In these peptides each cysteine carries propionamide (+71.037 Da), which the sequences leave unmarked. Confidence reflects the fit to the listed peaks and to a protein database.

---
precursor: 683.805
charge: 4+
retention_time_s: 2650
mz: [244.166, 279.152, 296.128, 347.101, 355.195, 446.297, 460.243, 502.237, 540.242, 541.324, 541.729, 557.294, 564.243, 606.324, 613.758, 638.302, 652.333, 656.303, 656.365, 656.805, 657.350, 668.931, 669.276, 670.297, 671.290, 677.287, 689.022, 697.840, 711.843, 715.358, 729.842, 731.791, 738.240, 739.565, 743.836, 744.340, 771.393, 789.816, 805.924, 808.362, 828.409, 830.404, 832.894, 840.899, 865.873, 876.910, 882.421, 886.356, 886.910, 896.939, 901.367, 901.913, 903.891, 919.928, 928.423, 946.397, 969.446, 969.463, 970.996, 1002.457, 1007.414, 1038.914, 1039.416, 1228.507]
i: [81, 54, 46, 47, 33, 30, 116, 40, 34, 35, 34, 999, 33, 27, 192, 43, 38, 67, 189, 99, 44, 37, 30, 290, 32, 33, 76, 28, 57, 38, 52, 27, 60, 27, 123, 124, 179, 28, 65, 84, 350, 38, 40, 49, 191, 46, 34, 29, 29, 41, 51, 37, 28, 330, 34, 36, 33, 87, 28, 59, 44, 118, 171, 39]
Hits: {"YKDSAQRDDM[+15.9949]IFEDCGDVPSEPK": 0.99}
Mods: oxidation on M10
Formula: C114H174N30O44S2
Explained intensity: 62%
Bonds covered: 12 of 22
Protein match: Sodium/potassium-transporting ATPase subunit beta-1 (ATP1B1, P05026)
Position in protein: 112-134
Taxon: Homo sapiens
Order not fixed by the main ion series: Y1-D9, S20-E21, P22-K23
What each peak is: y2 (244.166), y5^2 (279.152), internal DCG (347.101), y3-H2O (355.195), y4 (460.243), b9^2 (540.242), y5 (557.294), b10^2 (613.758), y6 (656.365), b11^2 (670.297), b12^2 (743.836), b12^2+i (744.340), y7 (771.393), b13^2 (808.362), y8 (828.409), b14^2 (865.873), y9 (1002.457), b17^2 (1038.914), b17^2+i (1039.416), y11-H2O (1228.507)

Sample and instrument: The sample was obtained from Homo sapiens. Sample conditions: material: cerebral cortex; clinical group: Alzheimer disease; extract: sarkosyl-insoluble fraction. Cleaved with trypsin. Instrument of acquisition: timsTOF Pro.